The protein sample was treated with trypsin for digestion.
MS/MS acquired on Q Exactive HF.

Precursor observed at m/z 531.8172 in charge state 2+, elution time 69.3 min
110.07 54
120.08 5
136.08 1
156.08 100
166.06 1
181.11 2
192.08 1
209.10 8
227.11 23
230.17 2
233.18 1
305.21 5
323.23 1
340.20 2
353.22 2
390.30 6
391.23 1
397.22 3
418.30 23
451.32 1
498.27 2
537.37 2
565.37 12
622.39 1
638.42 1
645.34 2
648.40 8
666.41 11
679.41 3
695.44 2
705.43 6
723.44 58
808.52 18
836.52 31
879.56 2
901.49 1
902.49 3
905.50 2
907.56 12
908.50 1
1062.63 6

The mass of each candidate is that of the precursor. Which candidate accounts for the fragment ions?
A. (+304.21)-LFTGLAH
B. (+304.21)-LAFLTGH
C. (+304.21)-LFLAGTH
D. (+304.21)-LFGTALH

(+304.21)-LFTGLAH, candidate A. b and y ions with a match: 12 for A, 4 for B, 6 for C and 9 for D.

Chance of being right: 99%
Assignments:
156.08 → y1
227.11 → y2
340.20 → y3
397.22 → y4
498.27 → y5
645.34 → y6
418.30 → b1
565.37 → b2
666.41 → b3
723.44 → b4
836.52 → b5
907.56 → b6
209.10 → y2-H2O
648.40 → b3-H2O
705.43 → b4-H2O
390.30 → a1
537.37 → a2
638.42 → a3
695.44 → a4
808.52 → a5
879.56 → a6
1062.63 → precursor
110.07 → imm(H)
120.08 → imm(F)
305.21 → whole tag